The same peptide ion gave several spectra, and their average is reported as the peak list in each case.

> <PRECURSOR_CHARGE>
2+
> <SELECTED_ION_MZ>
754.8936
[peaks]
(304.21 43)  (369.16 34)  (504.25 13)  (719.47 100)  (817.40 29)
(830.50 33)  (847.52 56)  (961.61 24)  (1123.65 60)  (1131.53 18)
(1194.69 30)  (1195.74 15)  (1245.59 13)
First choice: ANEAYLQGQL[+6.0201]GNPK - 90%
Modified residues: a heavy SILAC label on L10
Elemental formula: C59[13C]6H103N19O22
Intensity explained: 70%
Residues the ladder does not order: A1-E3, Y5-L6, G8-K14
Ions assigned: 719.47 y7 | 1123.65 y10 | 847.52 y8 | 369.16 b4-NH3 | 830.50 y8-NH3 or b8-NH3 | 1194.69 y11 | 1195.74 y11 isotope

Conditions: Source species: Escherichia coli. Note that fragmentation was by HCD. Fragment masses are of low resolution, good to about 0.5 m/z.